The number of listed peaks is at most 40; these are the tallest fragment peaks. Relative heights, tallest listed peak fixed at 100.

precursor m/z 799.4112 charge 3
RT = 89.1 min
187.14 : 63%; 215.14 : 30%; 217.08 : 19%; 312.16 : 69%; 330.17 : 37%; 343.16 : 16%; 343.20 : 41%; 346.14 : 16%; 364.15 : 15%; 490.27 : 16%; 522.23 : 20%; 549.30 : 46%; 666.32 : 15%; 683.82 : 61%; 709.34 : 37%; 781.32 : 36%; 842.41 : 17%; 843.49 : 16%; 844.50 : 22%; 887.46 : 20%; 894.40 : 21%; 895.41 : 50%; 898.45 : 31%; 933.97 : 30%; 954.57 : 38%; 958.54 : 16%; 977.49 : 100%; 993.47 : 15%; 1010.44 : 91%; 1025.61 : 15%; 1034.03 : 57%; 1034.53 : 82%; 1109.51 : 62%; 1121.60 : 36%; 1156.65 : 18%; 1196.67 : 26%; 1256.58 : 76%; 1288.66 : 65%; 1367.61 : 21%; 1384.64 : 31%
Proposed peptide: DTILSAIEQHPVVVISGDTGC(+57.02)GK, 90%
PTMs: carbamidomethylation on C21
Formula: C102H170N28O36S
Monoisotopic mass: 2395.2053 Da
Mass error: +2.7 ppm
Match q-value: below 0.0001
Assignments:
* 522.23 = y5
* 781.32 = y8
* 894.40 = y9
* 993.47 = y10
* 1288.66 = y13
* 898.45 = y17(2+)
* 933.97 = y18(2+)
* 977.49 = y19(2+)
* 1034.03 = y20(2+)
* 217.08 = b2
* 330.17 = b3
* 312.16 = b3-H2O
* 1034.53 = y20(2+) iso1
Apparently also in the isolation window: TIQFVDWC(+57.02)PTGFK [z=2] - b2 215.14, b3 343.20, b4 490.27, y5 549.30, y6 709.34, y7 895.41, y8 1010.44, y9 1109.51, y10 1256.58, y11 1384.64

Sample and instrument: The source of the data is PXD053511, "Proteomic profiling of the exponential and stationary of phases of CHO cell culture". The sample derives from Cricetulus griseus. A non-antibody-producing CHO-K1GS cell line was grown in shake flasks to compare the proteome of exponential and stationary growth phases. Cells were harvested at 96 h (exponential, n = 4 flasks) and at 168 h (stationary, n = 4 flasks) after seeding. Conditions of this sample: strain: CHO-K1GS (non-antibody producing); material: cell pellet; medium: CD FortiCHO with 4 mM L-glutamine; treatment: cycloheximide before harvest; dose: 100 µg/ml for 5 min; time: 96 h (exponential phase). The enzyme used for digestion was trypsin. Instrument: Orbitrap Eclipse; fragmentation: HCD.